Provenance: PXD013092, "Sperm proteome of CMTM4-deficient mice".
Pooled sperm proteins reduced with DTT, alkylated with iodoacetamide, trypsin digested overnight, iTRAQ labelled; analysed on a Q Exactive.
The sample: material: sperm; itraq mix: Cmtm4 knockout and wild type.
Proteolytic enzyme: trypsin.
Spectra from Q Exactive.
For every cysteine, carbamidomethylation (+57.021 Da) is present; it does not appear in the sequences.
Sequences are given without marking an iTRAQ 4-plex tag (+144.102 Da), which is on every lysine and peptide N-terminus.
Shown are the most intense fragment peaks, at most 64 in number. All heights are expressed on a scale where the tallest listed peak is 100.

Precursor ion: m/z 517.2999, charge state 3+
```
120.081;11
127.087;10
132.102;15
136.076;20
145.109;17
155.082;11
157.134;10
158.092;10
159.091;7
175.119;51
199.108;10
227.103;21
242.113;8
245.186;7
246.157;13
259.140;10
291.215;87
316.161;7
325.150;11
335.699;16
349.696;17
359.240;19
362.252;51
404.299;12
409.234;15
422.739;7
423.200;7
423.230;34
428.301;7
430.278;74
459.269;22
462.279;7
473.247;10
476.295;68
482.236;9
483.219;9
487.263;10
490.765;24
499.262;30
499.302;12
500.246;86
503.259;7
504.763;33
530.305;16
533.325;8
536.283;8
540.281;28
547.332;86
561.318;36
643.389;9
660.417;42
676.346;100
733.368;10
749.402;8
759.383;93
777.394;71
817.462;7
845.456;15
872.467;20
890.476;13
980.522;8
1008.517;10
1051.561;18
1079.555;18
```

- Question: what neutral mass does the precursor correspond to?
  Using (m/z − 1.00728) × 3, the mass is 1548.878 Da.

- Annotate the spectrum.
  b(5) 676.35
b(6)-18 759.38
y(1) 291.22
y(4) 547.33
b(3) 430.28
b(6) 777.39
y(3) 476.30
y(2) 362.25
y(5) 660.42
b(4) 561.32
y(3)-17 459.27
b(7)-18 872.47
b(2) 359.24
cleaved tag 145.11
y(4)-17 530.31
b(1) 246.16
b(7) 890.48
y(5)-17 643.39
a(4) 533.33
a(6) 749.40

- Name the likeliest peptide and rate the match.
  TLAMDTILANAK
How sure: 99%

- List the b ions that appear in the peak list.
  b1, b2, b3, b4, b5, b6 and b7.

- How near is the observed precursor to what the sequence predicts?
  Calculation gives m/z 517.3002, hence an error of -0.7 ppm.

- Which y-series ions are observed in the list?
  y1, y2, y3, y4 and y5.

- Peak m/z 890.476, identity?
  Peak at m/z 890.476, assigned b(7): the first 7 residues (TLAMDTI), charge 1+.